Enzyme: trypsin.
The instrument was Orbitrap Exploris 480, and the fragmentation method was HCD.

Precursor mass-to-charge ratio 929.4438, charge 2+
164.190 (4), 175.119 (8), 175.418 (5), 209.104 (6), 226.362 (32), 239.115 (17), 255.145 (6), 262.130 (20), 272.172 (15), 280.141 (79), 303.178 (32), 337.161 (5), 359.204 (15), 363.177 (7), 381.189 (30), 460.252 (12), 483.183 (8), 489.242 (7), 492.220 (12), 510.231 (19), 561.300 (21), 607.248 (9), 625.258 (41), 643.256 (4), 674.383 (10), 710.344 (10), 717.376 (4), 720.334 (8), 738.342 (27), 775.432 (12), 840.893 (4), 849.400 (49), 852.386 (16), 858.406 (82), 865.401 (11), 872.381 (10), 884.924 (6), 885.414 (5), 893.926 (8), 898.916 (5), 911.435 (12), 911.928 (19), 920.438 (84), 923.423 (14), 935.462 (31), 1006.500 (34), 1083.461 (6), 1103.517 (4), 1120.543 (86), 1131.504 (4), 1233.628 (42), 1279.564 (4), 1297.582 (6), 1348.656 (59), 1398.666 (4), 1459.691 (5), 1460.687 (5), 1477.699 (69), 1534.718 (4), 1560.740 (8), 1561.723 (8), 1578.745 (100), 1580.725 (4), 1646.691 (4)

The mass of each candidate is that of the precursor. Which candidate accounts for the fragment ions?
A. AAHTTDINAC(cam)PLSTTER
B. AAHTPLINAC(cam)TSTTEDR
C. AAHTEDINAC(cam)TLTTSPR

C, that is, AAHTEDINAC(cam)TLTTSPR. Looking at matched b and y ions, we get 8 for A, 7 for B and 25 for C.

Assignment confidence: 99%
Fragment ions:
175.119	y(1)
272.172	y(2)
359.204	y(3)
460.252	y(4)
561.300	y(5)
674.383	y(6)
775.432	y(7)
935.462	y(8)
1006.500	y(9)
1120.543	y(10)
1233.628	y(11)
1348.656	y(12)
1477.699	y(13)
1578.745	y(14)
858.406	y(15) 2+
893.926	y(16) 2+
280.141	b(3)
381.189	b(4)
510.231	b(5)
625.258	b(6)
738.342	b(7)
852.386	b(8)
923.423	b(9)
1083.461	b(10)
1297.582	b(12)
255.145	y(2)-NH3
1103.517	y(10)-NH3
1459.691	y(13)-H2O
1560.740	y(14)-H2O
1561.723	y(14)-NH3
849.400	y(15)-H2O 2+
884.924	y(16)-H2O 2+
885.414	y(16)-NH3 2+
262.130	b(3)-H2O
363.177	b(4)-H2O
492.220	b(5)-H2O
607.248	b(6)-H2O
720.334	b(7)-H2O
1279.564	b(12)-H2O
710.344	a(7)
920.438	p-H2O 2+
209.104	internal AH
239.115	internal HT
483.183	internal HTED
1460.687	y(13)-H2O isotope